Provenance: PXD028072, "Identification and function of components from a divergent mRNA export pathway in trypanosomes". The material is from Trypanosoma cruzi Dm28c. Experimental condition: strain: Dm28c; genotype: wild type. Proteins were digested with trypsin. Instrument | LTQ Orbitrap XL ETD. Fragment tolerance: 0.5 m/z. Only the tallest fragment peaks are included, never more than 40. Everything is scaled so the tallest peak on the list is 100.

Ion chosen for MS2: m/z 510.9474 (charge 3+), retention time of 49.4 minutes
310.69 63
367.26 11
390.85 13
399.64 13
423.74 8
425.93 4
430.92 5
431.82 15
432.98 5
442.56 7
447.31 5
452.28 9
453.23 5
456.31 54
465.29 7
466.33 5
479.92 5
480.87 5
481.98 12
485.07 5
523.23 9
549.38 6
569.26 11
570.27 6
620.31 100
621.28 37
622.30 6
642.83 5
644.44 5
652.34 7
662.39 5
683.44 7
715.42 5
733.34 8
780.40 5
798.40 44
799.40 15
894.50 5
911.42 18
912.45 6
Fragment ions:
| m/z | ion |
|---|---|
| 620.31 | y5 |
| 310.69 | y5(2+) |
| 456.31 | b8(2+) |
| 798.40 | b7 |
| 621.28 | y5 13C |
| 911.42 | b8 |
| 799.40 | b7 13C |
| 390.85 | b7-H2O(2+) |
| 399.64 | b7(2+) |
| 481.98 | y8(2+) |
| 367.26 | y6(2+) |
| 569.26 | b5 |
| 523.23 | y4 |
| 452.28 | y3 |
| 733.34 | y6 |
| 912.45 | b8 13C |
| 780.40 | b7-H2O |
| 894.50 | b8-NH3 |
| 447.31 | b8-H2O(2+) |
Putative IDs:
- VEVLQTQLPAYNR 99%
Modified residues: none | Calculated mass: 1529.8202 Da | Intensity explained: 77% | Protein's organism: Trypanosoma cruzi | Residues whose order the peaks leave open: V1-Q5, T6-Q7, Y11-R13